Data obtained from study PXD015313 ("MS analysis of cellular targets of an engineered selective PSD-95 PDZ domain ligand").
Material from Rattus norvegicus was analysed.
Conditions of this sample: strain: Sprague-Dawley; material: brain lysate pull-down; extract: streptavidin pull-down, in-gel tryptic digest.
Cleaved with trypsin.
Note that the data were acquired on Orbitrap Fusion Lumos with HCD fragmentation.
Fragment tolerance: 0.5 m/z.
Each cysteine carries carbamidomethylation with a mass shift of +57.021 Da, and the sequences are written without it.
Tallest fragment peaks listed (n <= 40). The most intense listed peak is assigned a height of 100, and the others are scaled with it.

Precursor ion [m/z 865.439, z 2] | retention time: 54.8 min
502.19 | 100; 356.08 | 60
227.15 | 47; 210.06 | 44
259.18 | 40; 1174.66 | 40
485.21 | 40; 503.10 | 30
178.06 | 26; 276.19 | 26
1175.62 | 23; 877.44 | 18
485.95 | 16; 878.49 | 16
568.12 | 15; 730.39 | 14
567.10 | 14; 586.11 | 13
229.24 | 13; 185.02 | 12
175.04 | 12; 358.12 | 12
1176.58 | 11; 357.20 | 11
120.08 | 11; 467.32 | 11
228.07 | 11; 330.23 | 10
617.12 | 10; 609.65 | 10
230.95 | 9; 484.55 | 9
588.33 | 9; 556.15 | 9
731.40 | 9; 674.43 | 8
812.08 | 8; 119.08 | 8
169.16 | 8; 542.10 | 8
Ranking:
* (fo)-VVEEAPSIFLDPETR [85%]
Chemical formula: C77H120N18O27
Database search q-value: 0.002
Protein match: Propionyl-CoA carboxylase alpha chain, mitochondrial (Pcca, P14882)
Precursor neutral mass: 1728.863 Da
Order taken from the database: V1-V2, P6-I8, L10-D11, P12-E13
Fragment assignments:
502.19  y4
356.08  b3
227.15  b2
259.18  y2-NH3
1174.66  y10
485.21  b4
503.10  y4 13C
276.19  y2
1175.62  y10 13C
877.44  y7
730.39  y6
175.04  y1
357.20  b3 13C
120.08  imm F
467.32  b4-H2O
556.15  b5
731.40  y6 13C